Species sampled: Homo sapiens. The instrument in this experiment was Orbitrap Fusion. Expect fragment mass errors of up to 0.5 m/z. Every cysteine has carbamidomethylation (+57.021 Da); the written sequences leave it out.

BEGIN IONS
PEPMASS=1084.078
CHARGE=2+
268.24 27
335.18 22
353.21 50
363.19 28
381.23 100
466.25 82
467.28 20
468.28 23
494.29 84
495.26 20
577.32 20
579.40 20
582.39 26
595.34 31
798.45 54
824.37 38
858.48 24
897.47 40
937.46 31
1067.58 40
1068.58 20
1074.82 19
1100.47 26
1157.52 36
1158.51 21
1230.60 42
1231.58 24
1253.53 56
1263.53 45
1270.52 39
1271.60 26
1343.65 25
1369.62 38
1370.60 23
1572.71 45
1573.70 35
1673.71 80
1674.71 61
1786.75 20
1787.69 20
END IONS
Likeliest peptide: VGSHITGGDIYGIVSENSLIK(+8)
Confidence: almost certain, 99%
PTMs: a heavy SILAC label on K21
Chemical formula: C89[13C]6H155N23[15N]2O32
Calculated monoisotopic mass: 2166.1412 Da
Bonds covered: 11 of 20
From protein: V-type proton ATPase catalytic subunit A (ATP6V1A, P38606)
Species: Homo sapiens
Order taken from the database: V1-I5, G7-D9, S15-E16, S18-L19, I20-K21
Fragment assignments: 268.24 -> y2, 353.21 -> a4, 363.19 -> b4-H2O or y3-H2O, 381.23 -> y3 or b4, 466.25 -> a5, 468.28 -> y4, 494.29 -> b5, 495.26 -> b5+i, 577.32 -> b6-H2O, 579.40 -> b12²⁺, 582.39 -> y5, 595.34 -> b6, 798.45 -> y7, 824.37 -> b9, 897.47 -> y8, 937.46 -> b10, 1067.58 -> y10, 1068.58 -> y10+i, 1074.82 -> prec-H2O²⁺, 1100.47 -> b11, 1157.52 -> b12, 1158.51 -> b12+i, 1230.60 -> y11, 1231.58 -> y11+i, 1270.52 -> b13, 1271.60 -> b13+i, 1343.65 -> y12, 1369.62 -> b14, 1370.60 -> b14+i, 1572.71 -> y15, 1573.70 -> y15+i, 1673.71 -> y16, 1674.71 -> y16+i, 1786.75 -> b18 or y17